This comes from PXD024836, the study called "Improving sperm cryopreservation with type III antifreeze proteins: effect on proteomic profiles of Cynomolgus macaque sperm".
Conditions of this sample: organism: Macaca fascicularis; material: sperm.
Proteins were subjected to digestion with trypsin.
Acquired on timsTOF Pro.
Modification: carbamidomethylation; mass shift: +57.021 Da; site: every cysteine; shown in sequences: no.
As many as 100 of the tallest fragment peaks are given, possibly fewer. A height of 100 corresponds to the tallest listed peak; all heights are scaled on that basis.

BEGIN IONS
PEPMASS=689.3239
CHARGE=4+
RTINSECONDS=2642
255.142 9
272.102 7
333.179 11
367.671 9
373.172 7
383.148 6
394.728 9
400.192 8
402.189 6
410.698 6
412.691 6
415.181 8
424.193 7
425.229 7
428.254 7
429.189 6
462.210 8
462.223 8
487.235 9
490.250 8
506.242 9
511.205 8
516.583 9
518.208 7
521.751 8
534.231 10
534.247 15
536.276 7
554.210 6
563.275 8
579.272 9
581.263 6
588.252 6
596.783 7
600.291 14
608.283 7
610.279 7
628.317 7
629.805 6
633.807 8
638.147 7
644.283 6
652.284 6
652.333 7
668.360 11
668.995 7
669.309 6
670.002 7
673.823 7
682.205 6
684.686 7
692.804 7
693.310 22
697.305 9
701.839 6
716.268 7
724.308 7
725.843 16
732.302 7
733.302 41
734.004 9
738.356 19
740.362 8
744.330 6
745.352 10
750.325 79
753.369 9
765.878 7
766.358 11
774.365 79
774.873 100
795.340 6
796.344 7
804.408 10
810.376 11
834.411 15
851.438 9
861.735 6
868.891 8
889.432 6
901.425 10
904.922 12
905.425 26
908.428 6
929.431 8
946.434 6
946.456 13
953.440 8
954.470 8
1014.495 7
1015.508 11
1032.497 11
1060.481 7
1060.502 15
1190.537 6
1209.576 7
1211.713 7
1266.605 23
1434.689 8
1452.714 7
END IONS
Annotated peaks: 333.179 [y3 +ADK], 462.223 [y4 +E], 738.356 [y6 +YL], 851.438 [y7 +I], 1014.495 [y8 +Y], 725.843 [y13^2], 774.365 [y14^2 +P], 516.583 [y14^3], 904.922 [y17^2 +GGF], 954.470 [y18^2 +V], 668.995 [y19^3 +P], 861.735 [y25^3], 693.310 [b7], 750.325 [b8 +G], 424.193 [b9^2 +P], 946.456 [b10 +V], 1060.502 [b12 +GG], 745.352 [b16^2], 834.411 [y7-17], 765.878 [y14-17^2], 487.235 [b5-18], 733.302 [b8-17], 415.181 [b9-18^2], 929.431 [b10-17], 521.751 [b12-18^2], 1190.537 [b13-17], 644.283 [b14-17^2], 1032.497 [a12], 383.148 [internal HGMG], 774.873 [y14^2 13C]
Proposed peptide: NGPVHGMGPVGGFPNAGGHYIYLEADK
Reliability: near certain
Modifications: none
Molecular formula: C124H180N34O36S
Calculated monoisotopic mass: 2753.3020 Da
Matched intensity: 49%
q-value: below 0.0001
Neutral mass: 2753.266 Da
Residues whose order the peaks leave open: N1-G2, P3-M7, N15-A16, G17-H19, Y22-L23, A25-K27